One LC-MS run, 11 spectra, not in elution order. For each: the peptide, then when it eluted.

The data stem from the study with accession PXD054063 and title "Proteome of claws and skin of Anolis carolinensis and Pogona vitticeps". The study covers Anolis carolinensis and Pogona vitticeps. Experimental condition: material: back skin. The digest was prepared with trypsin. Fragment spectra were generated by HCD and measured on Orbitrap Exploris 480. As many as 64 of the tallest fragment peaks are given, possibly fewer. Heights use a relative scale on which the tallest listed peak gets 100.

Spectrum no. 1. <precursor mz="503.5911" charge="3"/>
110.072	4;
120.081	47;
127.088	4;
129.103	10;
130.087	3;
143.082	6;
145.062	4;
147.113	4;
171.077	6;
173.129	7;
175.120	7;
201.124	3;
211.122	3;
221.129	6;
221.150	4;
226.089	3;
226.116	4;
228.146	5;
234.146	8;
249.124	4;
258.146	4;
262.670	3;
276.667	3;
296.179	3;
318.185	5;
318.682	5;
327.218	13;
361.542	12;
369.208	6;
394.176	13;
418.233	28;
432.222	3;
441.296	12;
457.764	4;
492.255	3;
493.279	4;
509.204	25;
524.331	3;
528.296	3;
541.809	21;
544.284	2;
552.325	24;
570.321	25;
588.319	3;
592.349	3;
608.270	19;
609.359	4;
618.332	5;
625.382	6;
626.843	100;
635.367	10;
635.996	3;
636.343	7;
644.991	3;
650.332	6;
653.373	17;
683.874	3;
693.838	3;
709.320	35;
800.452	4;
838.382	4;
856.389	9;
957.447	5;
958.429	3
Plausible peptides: {"ARVPQTFTVDC[Carbamidomethyl]SK": "99%"}
Fragment matches:
110.072	4 [?];
120.081	47 [immonium F];
127.088	4 [?];
129.103	10 [y1-H2O];
130.087	3 [y1-NH3];
143.082	6 [?];
145.062	4 [?];
147.113	4 [y1];
171.077	6 [?];
173.129	7 [int. TV-CO];
175.120	7 [?];
201.124	3 [int. TV];
211.122	3 [b2-NH3];
221.129	6 [int. TF-CO];
221.150	4 [?];
226.089	3 [?];
226.116	4 [?];
228.146	5 [b2];
234.146	8 [y2];
249.124	4 [int. TF];
258.146	4 [?];
262.670	3 [?];
276.667	3 [b5++];
296.179	3 [?];
318.185	5 [b6-H2O++];
318.682	5 [b6-NH3++];
327.218	13 [b3];
361.542	12 [?];
369.208	6 [?];
394.176	13 [y3];
418.233	28 [?];
432.222	3 [?];
441.296	12 [?];
457.764	4 [?];
492.255	3 [?];
493.279	4 [?];
509.204	25 [y4];
524.331	3 [a5];
528.296	3 [?];
541.809	21 [?];
544.284	2 [?];
552.325	24 [b5];
570.321	25 [?];
588.319	3 [?];
592.349	3 [?];
608.270	19 [y5];
609.359	4 [?];
618.332	5 [?];
625.382	6 [a6];
626.843	100 [?];
635.367	10 [b6-H2O];
635.996	3 [?];
636.343	7 [b6-NH3];
644.991	3 [?];
650.332	6 [?];
653.373	17 [b6];
683.874	3 [?];
693.838	3 [?];
709.320	35 [y6];
800.452	4 [b7];
838.382	4 [y7-H2O];
856.389	9 [y7];
957.447	5 [y8];
958.429	3 [?]
Recorded at 35.5 min

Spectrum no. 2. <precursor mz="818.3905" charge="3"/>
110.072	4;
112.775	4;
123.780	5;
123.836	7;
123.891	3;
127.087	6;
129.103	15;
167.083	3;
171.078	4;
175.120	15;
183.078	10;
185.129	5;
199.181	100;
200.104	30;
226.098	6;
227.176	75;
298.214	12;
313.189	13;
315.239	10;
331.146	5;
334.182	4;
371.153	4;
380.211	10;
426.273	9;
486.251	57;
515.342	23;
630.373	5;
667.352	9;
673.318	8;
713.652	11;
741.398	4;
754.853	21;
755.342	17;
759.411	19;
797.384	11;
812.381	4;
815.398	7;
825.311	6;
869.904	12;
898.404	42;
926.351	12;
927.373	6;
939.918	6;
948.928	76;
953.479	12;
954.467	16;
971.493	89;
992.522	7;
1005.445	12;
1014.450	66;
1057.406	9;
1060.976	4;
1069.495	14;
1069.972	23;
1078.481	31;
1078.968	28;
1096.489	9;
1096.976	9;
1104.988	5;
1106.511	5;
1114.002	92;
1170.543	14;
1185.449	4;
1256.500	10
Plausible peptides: {"ILAQMTGTEYMQDPDEDALRR": "99%"}
Fragment matches:
110.072	4 [?];
112.775	4 [?];
123.780	5 [?];
123.836	7 [?];
123.891	3 [?];
127.087	6 [?];
129.103	15 [?];
167.083	3 [?];
171.078	4 [?];
175.120	15 [y1];
183.078	10 [?];
185.129	5 [int. LA];
199.181	100 [a2];
200.104	30 [int. AQ];
226.098	6 [?];
227.176	75 [b2];
298.214	12 [b3];
313.189	13 [int. LAQ];
315.239	10 [?];
331.146	5 [int. AQM];
334.182	4 [?];
371.153	4 [?];
380.211	10 [y6++];
426.273	9 [b4];
486.251	57 [y8++];
515.342	23 [y4];
630.373	5 [y5];
667.352	9 [?];
673.318	8 [y11++];
713.652	11 [?];
741.398	4 [y6-H2O];
754.853	21 [y12++];
755.342	17 [?];
759.411	19 [y6];
797.384	11 [?];
812.381	4 [prec-H2O+++];
815.398	7 [?];
825.311	6 [?];
869.904	12 [y14++];
898.404	42 [y15++];
926.351	12 [?];
927.373	6 [?];
939.918	6 [y16-H2O++];
948.928	76 [y16++];
953.479	12 [y8-H2O];
954.467	16 [y8-NH3];
971.493	89 [y8];
992.522	7 [?];
1005.445	12 [y17-H2O++];
1014.450	66 [y17++];
1057.406	9 [?];
1060.976	4 [?];
1069.495	14 [y9-NH3];
1069.972	23 [y18-NH3++];
1078.481	31 [y18++];
1078.968	28 [?];
1096.489	9 [?];
1096.976	9 [?];
1104.988	5 [y19-H2O++];
1106.511	5 [?];
1114.002	92 [y19++];
1170.543	14 [y20++];
1185.449	4 [?];
1256.500	10 [?]
Recorded at 61.6 min

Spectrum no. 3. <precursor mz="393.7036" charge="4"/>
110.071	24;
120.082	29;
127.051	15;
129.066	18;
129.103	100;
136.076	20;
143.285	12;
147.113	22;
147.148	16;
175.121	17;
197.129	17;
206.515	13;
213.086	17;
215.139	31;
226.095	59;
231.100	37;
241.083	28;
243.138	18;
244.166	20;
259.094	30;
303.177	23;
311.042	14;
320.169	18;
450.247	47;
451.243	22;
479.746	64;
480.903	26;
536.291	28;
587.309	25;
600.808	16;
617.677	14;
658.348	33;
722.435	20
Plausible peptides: {"IEEELGDKAHFAGR": "99%"}
Fragment matches:
110.071	24 [immonium H];
120.082	29 [immonium F];
127.051	15 [?];
129.066	18 [int. AG];
129.103	100 [?];
136.076	20 [?];
143.285	12 [?];
147.113	22 [?];
147.148	16 [?];
175.121	17 [y1];
197.129	17 [?];
206.515	13 [?];
213.086	17 [?];
215.139	31 [a2];
226.095	59 [?];
231.100	37 [int. EE-CO];
241.083	28 [int. EE-H2O];
243.138	18 [b2];
244.166	20 [?];
259.094	30 [int. EE];
303.177	23 [y3];
311.042	14 [?];
320.169	18 [y9+++];
450.247	47 [y4];
451.243	22 [y8++];
479.746	64 [y9++];
480.903	26 [?];
536.291	28 [y10++];
587.309	25 [y5];
600.808	16 [y11++];
617.677	14 [?];
658.348	33 [y6];
722.435	20 [?]
Recorded at 30.8 min

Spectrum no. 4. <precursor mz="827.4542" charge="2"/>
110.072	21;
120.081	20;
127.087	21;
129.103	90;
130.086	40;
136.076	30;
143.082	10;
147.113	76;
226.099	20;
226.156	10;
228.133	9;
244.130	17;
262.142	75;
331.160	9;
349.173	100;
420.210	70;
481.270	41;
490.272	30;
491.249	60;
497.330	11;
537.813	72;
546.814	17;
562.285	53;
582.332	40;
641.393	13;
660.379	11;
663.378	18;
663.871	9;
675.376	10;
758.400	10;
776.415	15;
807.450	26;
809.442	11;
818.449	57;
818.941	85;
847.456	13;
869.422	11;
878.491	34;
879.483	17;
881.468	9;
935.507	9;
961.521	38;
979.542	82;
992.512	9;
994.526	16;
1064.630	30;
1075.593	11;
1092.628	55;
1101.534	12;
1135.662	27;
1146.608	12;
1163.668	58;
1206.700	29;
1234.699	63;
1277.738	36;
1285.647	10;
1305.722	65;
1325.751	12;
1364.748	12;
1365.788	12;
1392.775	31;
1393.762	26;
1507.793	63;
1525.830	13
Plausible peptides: {"RVIQYFATIAAASDK": "99%"}
Fragment matches:
110.072	21 [?];
120.081	20 [immonium F];
127.087	21 [?];
129.103	90 [y1-H2O];
130.086	40 [y1-NH3];
136.076	30 [immonium Y];
143.082	10 [int. AA];
147.113	76 [y1];
226.099	20 [?];
226.156	10 [?];
228.133	9 [?];
244.130	17 [y2-H2O];
262.142	75 [y2];
331.160	9 [y3-H2O];
349.173	100 [y3];
420.210	70 [y4];
481.270	41 [b8-H2O++];
490.272	30 [b8++];
491.249	60 [y5];
497.330	11 [?];
537.813	72 [b9-H2O++];
546.814	17 [b9++];
562.285	53 [y6];
582.332	40 [b10++];
641.393	13 [?];
660.379	11 [b5];
663.378	18 [?];
663.871	9 [?];
675.376	10 [y7];
758.400	10 [y8-H2O];
776.415	15 [y8];
807.450	26 [b6];
809.442	11 [?];
818.449	57 [prec-H2O++];
818.941	85 [prec-NH3++];
847.456	13 [y9];
869.422	11 [?];
878.491	34 [b7];
879.483	17 [?];
881.468	9 [?];
935.507	9 [?];
961.521	38 [b8-H2O];
979.542	82 [b8];
992.512	9 [?];
994.526	16 [y10];
1064.630	30 [a9];
1075.593	11 [b9-NH3];
1092.628	55 [b9];
1101.534	12 [?];
1135.662	27 [a10];
1146.608	12 [?];
1163.668	58 [b10];
1206.700	29 [a11];
1234.699	63 [b11];
1277.738	36 [a12];
1285.647	10 [y12];
1305.722	65 [b12];
1325.751	12 [?];
1364.748	12 [?];
1365.788	12 [?];
1392.775	31 [b13];
1393.762	26 [?];
1507.793	63 [b14];
1525.830	13 [?]
Recorded at 68.6 min

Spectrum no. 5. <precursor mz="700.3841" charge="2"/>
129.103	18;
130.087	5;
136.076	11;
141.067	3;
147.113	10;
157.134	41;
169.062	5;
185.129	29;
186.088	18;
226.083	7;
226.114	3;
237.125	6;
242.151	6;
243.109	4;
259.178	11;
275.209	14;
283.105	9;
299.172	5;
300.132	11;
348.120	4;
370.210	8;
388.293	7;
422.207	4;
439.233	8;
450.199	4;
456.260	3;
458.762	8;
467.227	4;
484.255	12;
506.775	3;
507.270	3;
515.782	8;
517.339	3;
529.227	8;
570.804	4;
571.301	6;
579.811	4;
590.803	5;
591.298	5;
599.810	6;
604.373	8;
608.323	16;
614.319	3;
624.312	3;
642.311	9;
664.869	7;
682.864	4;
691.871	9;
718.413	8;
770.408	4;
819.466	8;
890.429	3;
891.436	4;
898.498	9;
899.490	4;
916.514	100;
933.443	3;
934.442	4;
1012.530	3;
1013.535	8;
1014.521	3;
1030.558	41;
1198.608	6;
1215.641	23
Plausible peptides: {"ALGQNPTNSEIKK": "99%"}
Fragment matches:
129.103	18 [y1-H2O];
130.087	5 [y1-NH3];
136.076	11 [?];
141.067	3 [?];
147.113	10 [y1];
157.134	41 [a2];
169.062	5 [?];
185.129	29 [b2];
186.088	18 [int. GQ];
226.083	7 [?];
226.114	3 [?];
237.125	6 [?];
242.151	6 [b3];
243.109	4 [int. QN];
259.178	11 [?];
275.209	14 [y2];
283.105	9 [?];
299.172	5 [int. LGQ];
300.132	11 [int. GQN];
348.120	4 [?];
370.210	8 [b4];
388.293	7 [y3];
422.207	4 [?];
439.233	8 [?];
450.199	4 [?];
456.260	3 [a5];
458.762	8 [y8++];
467.227	4 [b5-NH3];
484.255	12 [b5];
506.775	3 [y9-H2O++];
507.270	3 [y9-NH3++];
515.782	8 [y9++];
517.339	3 [y4];
529.227	8 [int. PTNSE];
570.804	4 [y10-H2O++];
571.301	6 [y10-NH3++];
579.811	4 [y10++];
590.803	5 [?];
591.298	5 [?];
599.810	6 [y11-NH3++];
604.373	8 [y5];
608.323	16 [y11++];
614.319	3 [?];
624.312	3 [?];
642.311	9 [int. PTNSEI];
664.869	7 [y12++];
682.864	4 [?];
691.871	9 [prec-NH3++];
718.413	8 [y6];
770.408	4 [?];
819.466	8 [y7];
890.429	3 [?];
891.436	4 [?];
898.498	9 [y8-H2O];
899.490	4 [y8-NH3];
916.514	100 [y8];
933.443	3 [?];
934.442	4 [?];
1012.530	3 [?];
1013.535	8 [y9-NH3];
1014.521	3 [?];
1030.558	41 [y9];
1198.608	6 [y11-NH3];
1215.641	23 [y11]
Recorded at 22.3 min

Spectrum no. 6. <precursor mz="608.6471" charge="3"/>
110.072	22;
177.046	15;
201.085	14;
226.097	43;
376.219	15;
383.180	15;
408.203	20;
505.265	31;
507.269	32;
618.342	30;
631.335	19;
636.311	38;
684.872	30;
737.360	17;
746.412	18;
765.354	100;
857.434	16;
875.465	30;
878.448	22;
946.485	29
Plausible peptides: {"HAQAVEELAEQLEQTK": "99%"}
Fragment matches:
110.072	22 [immonium H];
177.046	15 [?];
201.085	14 [?];
226.097	43 [?];
376.219	15 [y3];
383.180	15 [b7++];
408.203	20 [b4];
505.265	31 [y4];
507.269	32 [b5];
618.342	30 [y5];
631.335	19 [?];
636.311	38 [b6];
684.872	30 [?];
737.360	17 [a7];
746.412	18 [y6];
765.354	100 [b7];
857.434	16 [y7-H2O];
875.465	30 [?];
878.448	22 [b8];
946.485	29 [y8]
Recorded at 70.8 min

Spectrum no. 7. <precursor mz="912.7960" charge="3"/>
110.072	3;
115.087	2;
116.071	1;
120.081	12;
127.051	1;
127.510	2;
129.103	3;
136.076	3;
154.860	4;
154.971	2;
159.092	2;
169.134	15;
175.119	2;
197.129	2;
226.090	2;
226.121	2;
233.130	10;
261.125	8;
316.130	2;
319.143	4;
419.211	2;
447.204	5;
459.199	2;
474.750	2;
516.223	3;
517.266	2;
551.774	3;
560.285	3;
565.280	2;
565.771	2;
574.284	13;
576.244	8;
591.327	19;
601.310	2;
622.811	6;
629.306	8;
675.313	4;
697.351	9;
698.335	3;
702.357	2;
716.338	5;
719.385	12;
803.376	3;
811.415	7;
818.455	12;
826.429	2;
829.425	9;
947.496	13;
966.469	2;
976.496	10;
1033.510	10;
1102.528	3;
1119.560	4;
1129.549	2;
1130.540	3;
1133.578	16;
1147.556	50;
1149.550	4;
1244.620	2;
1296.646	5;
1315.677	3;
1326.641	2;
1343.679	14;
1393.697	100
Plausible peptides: {"ASYHGISLFGNPVPYWEVQPATFR": "99%"}
Fragment matches:
110.072	3 [immonium H];
115.087	2 [?];
116.071	1 [?];
120.081	12 [immonium F];
127.051	1 [?];
127.510	2 [?];
129.103	3 [?];
136.076	3 [immonium Y];
154.860	4 [?];
154.971	2 [?];
159.092	2 [immonium W];
169.134	15 [int. PV-CO];
175.119	2 [y1];
197.129	2 [int. PV];
226.090	2 [?];
226.121	2 [int. QP];
233.130	10 [int. PY-CO];
261.125	8 [int. PY];
316.130	2 [int. WE];
319.143	4 [int. FGN];
419.211	2 [?];
447.204	5 [int. PYW];
459.199	2 [b4];
474.750	2 [?];
516.223	3 [b5];
517.266	2 [b10++];
551.774	3 [?];
560.285	3 [?];
565.280	2 [b11-H2O++];
565.771	2 [b11-NH3++];
574.284	13 [b11++];
576.244	8 [int. PYWE];
591.327	19 [y5];
601.310	2 [a6];
622.811	6 [b12++];
629.306	8 [b6];
675.313	4 [int. PYWEV];
697.351	9 [y11++];
698.335	3 [b7-H2O];
702.357	2 [y6-NH3];
716.338	5 [b7];
719.385	12 [y6];
803.376	3 [int. PYWEVQ];
811.415	7 [b8-H2O];
818.455	12 [y7];
826.429	2 [?];
829.425	9 [b8];
947.496	13 [y8];
966.469	2 [?];
976.496	10 [b9];
1033.510	10 [b10];
1102.528	3 [?];
1119.560	4 [a11];
1129.549	2 [b11-H2O];
1130.540	3 [b11-NH3];
1133.578	16 [y9];
1147.556	50 [b11];
1149.550	4 [?];
1244.620	2 [b12];
1296.646	5 [y10];
1315.677	3 [a13];
1326.641	2 [b13-NH3];
1343.679	14 [b13];
1393.697	100 [y11]
Recorded at 95.8 min

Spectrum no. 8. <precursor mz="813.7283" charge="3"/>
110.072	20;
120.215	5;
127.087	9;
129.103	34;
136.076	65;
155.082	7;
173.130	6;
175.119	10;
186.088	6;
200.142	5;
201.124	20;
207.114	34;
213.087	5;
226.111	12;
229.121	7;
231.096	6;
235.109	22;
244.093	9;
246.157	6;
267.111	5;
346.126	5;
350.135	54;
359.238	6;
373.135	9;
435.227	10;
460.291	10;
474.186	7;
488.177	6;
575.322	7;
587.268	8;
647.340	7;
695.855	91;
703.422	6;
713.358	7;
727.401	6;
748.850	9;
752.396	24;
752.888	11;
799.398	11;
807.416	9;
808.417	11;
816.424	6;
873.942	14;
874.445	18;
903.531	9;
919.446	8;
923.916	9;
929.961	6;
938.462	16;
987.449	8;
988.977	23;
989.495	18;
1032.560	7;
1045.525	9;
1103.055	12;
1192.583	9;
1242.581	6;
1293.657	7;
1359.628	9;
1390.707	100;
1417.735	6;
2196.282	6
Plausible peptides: {"YADLTEDQLPTC[Carbamidomethyl]ESLKDTIAR": "99%"}
Fragment matches:
110.072	20 [?];
120.215	5 [?];
127.087	9 [?];
129.103	34 [?];
136.076	65 [immonium Y];
155.082	7 [?];
173.130	6 [int. SL-CO];
175.119	10 [y1];
186.088	6 [?];
200.142	5 [?];
201.124	20 [int. SL];
207.114	34 [a2];
213.087	5 [int. TE-H2O];
226.111	12 [?];
229.121	7 [int. DL];
231.096	6 [int. TE];
235.109	22 [b2];
244.093	9 [int. DQ];
246.157	6 [y2];
267.111	5 [?];
346.126	5 [int. TED];
350.135	54 [b3];
359.238	6 [y3];
373.135	9 [int. EDQ];
435.227	10 [?];
460.291	10 [y4];
474.186	7 [int. TEDQ];
488.177	6 [?];
575.322	7 [y5];
587.268	8 [?];
647.340	7 [?];
695.855	91 [y12++];
703.422	6 [y6];
713.358	7 [?];
727.401	6 [?];
748.850	9 [?];
752.396	24 [y13++];
752.888	11 [?];
799.398	11 [?];
807.416	9 [y14-H2O++];
808.417	11 [?];
816.424	6 [y14++];
873.942	14 [y15++];
874.445	18 [y15++ M+1];
903.531	9 [y8];
919.446	8 [?];
923.916	9 [b16-H2O++];
929.961	6 [y16-NH3++];
938.462	16 [y16++];
987.449	8 [?];
988.977	23 [y17++];
989.495	18 [?];
1032.560	7 [y9];
1045.525	9 [y18++];
1103.055	12 [y19++];
1192.583	9 [y10];
1242.581	6 [?];
1293.657	7 [y11];
1359.628	9 [?];
1390.707	100 [y12];
1417.735	6 [?];
2196.282	6 [?]
Recorded at 68.1 min

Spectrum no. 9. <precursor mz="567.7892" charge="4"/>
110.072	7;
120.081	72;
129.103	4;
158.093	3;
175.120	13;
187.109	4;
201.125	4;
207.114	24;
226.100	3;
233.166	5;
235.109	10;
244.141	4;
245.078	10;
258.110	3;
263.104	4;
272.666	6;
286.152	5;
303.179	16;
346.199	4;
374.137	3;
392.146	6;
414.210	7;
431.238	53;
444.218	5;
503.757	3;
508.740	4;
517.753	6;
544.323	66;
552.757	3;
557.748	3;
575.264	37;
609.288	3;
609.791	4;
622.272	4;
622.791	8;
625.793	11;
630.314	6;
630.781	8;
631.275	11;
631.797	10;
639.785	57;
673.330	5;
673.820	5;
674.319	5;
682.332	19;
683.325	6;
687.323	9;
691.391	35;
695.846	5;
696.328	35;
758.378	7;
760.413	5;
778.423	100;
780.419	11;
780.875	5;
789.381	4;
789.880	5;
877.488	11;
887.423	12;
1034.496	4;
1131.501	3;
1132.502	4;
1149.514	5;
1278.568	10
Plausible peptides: {"SRKEEQEFDELVSFIQQR": "99%"}
Fragment matches:
110.072	7 [?];
120.081	72 [immonium F];
129.103	4 [?];
158.093	3 [y1-NH3];
175.120	13 [y1];
187.109	4 [int. VS];
201.125	4 [?];
207.114	24 [int. SF-CO];
226.100	3 [?];
233.166	5 [?];
235.109	10 [int. SF];
244.141	4 [b2];
245.078	10 [int. DE];
258.110	3 [int. EQ];
263.104	4 [int. FD];
272.666	6 [y4++];
286.152	5 [y2-NH3];
303.179	16 [y2];
346.199	4 [y5++];
374.137	3 [int. EFD-H2O];
392.146	6 [int. EFD];
414.210	7 [y3-NH3];
431.238	53 [y3];
444.218	5 [b7++];
503.757	3 [?];
508.740	4 [b8-H2O++];
517.753	6 [b8++];
544.323	66 [y4];
552.757	3 [?];
557.748	3 [?];
575.264	37 [b9++];
609.288	3 [?];
609.791	4 [?];
622.272	4 [?];
622.791	8 [?];
625.793	11 [?];
630.314	6 [?];
630.781	8 [b10-H2O++];
631.275	11 [b10-NH3++];
631.797	10 [?];
639.785	57 [b10++];
673.330	5 [?];
673.820	5 [?];
674.319	5 [?];
682.332	19 [?];
683.325	6 [?];
687.323	9 [b11-H2O++];
691.391	35 [y5];
695.846	5 [?];
696.328	35 [b11++];
758.378	7 [b6];
760.413	5 [y6-H2O];
778.423	100 [y6];
780.419	11 [?];
780.875	5 [b13-NH3++];
789.381	4 [b13++];
789.880	5 [b13++ M+1];
877.488	11 [y7];
887.423	12 [b7];
1034.496	4 [b8];
1131.501	3 [b9-H2O];
1132.502	4 [b9-NH3];
1149.514	5 [b9];
1278.568	10 [b10]
Recorded at 93.4 min

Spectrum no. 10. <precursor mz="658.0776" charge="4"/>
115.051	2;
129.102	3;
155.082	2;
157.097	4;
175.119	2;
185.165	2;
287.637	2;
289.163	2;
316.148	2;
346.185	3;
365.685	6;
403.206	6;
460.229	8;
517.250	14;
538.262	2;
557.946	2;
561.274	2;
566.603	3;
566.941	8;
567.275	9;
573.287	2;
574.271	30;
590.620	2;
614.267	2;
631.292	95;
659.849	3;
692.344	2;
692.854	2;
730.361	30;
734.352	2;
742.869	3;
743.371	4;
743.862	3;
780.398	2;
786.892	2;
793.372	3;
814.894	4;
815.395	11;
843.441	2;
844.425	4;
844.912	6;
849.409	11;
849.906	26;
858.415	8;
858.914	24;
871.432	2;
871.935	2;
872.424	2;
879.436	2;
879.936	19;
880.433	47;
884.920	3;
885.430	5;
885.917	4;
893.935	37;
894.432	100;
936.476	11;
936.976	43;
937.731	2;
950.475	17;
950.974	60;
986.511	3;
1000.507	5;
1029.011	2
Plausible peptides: {"ISYRASSGGGSRGFTSGSAIVGGGGGGGGR": "99%"}
Fragment matches:
115.051	2 [int. GG];
129.102	3 [int. VG-CO];
155.082	2 [?];
157.097	4 [int. VG];
175.119	2 [y1];
185.165	2 [?];
287.637	2 [y8++];
289.163	2 [y3];
316.148	2 [y9++];
346.185	3 [y4];
365.685	6 [y10++];
403.206	6 [y5];
460.229	8 [y6];
517.250	14 [y7];
538.262	2 [?];
557.946	2 [?];
561.274	2 [?];
566.603	3 [?];
566.941	8 [?];
567.275	9 [?];
573.287	2 [y15++];
574.271	30 [y8];
590.620	2 [?];
614.267	2 [y9-NH3];
631.292	95 [y9];
659.849	3 [?];
692.344	2 [b14++];
692.854	2 [?];
730.361	30 [y10];
734.352	2 [b15-NH3++];
742.869	3 [b15++];
743.371	4 [b15++ M+1];
743.862	3 [?];
780.398	2 [?];
786.892	2 [?];
793.372	3 [?];
814.894	4 [b17++];
815.395	11 [?];
843.441	2 [y11];
844.425	4 [?];
844.912	6 [?];
849.409	11 [b18-H2O++];
849.906	26 [b18-NH3++];
858.415	8 [b18++];
858.914	24 [?];
871.432	2 [?];
871.935	2 [?];
872.424	2 [?];
879.436	2 [b9];
879.936	19 [?];
880.433	47 [?];
884.920	3 [b19-H2O++];
885.430	5 [?];
885.917	4 [?];
893.935	37 [b19++];
894.432	100 [?];
936.476	11 [?];
936.976	43 [?];
937.731	2 [?];
950.475	17 [b20++];
950.974	60 [?];
986.511	3 [?];
1000.507	5 [?];
1029.011	2 [?]
Recorded at 36.3 min

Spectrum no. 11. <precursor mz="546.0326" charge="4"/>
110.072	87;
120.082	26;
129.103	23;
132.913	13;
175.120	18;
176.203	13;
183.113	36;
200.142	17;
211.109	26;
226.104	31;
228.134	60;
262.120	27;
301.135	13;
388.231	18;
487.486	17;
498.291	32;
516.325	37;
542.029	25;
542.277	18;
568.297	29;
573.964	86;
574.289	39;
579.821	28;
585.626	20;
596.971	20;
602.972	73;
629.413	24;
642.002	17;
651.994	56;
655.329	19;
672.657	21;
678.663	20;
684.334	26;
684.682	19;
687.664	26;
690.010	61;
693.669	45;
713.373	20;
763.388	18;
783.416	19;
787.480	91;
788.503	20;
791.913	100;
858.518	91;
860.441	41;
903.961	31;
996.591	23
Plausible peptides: {"LNFSHGTHEYHAGTIKNVR": "99%"}
Fragment matches:
110.072	87 [immonium H];
120.082	26 [immonium F];
129.103	23 [?];
132.913	13 [?];
175.120	18 [y1];
176.203	13 [?];
183.113	36 [?];
200.142	17 [a2];
211.109	26 [b2-NH3];
226.104	31 [?];
228.134	60 [b2];
262.120	27 [int. NF];
301.135	13 [?];
388.231	18 [y3];
487.486	17 [?];
498.291	32 [y9++];
516.325	37 [y4];
542.029	25 [?];
542.277	18 [?];
568.297	29 [?];
573.964	86 [y15+++];
574.289	39 [?];
579.821	28 [y10++];
585.626	20 [?];
596.971	20 [?];
602.972	73 [y16+++];
629.413	24 [y5];
642.002	17 [?];
651.994	56 [y17+++];
655.329	19 [?];
672.657	21 [?];
678.663	20 [?];
684.334	26 [?];
684.682	19 [?];
687.664	26 [?];
690.010	61 [y18+++];
693.669	45 [?];
713.373	20 [?];
763.388	18 [y13++];
783.416	19 [?];
787.480	91 [y7];
788.503	20 [?];
791.913	100 [y14++];
858.518	91 [y8];
860.441	41 [y15++];
903.961	31 [y16++];
996.591	23 [?]
Recorded at 27.9 min